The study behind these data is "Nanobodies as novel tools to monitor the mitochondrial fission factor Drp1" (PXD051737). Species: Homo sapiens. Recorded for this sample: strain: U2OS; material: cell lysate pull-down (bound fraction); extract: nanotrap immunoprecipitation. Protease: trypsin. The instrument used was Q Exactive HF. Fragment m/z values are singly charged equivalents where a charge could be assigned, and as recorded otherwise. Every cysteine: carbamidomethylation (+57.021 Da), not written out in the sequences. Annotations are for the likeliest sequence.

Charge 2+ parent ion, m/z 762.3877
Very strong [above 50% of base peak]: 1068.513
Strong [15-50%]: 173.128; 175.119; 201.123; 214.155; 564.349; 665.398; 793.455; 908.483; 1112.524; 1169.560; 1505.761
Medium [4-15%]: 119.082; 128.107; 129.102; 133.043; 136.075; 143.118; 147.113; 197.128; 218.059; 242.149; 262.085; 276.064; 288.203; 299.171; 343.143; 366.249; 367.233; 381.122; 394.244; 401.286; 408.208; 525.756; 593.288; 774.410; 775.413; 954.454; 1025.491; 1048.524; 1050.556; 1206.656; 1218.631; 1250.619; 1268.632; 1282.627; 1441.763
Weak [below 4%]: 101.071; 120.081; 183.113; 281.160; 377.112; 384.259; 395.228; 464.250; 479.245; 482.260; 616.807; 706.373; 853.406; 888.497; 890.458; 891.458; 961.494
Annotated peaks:
y1+ +K	147.11
y4+ +SSS	408.21
y5+ +A	479.25
y6+ +N	593.29
y7+ +L	706.37
y8+ +M[+15.9949]	853.41
y9+ +T	954.45
y10+ +A	1025.49
y11+ +S	1112.52
y13+ +GI	1282.63
b2+ +QL	242.15
b3+ +G	299.17
y1-H2O+	129.10
y9-CH4SO+	890.46
y10-CH4SO+	961.49
y11-CH4SO+	1048.52
y13-CH4SO+	1218.63
b3-H2O+	281.16
b4-H2O+	394.24
b4-NH3+	395.23
b5-NH3+	482.26
a1+	101.07
a2+	214.16
y9-CH4SO+ M+1	891.46
Likeliest peptide: QLGISATM[+15.9949]LNASSSK
Confidence in the match: 99%
Mods: oxidation on M8
Theoretical neutral mass: 1522.7661 Da
Protein's organism: Homo sapiens
Precursor neutral mass: 1522.761 Da
Residues the ladder does not order: Q1-L2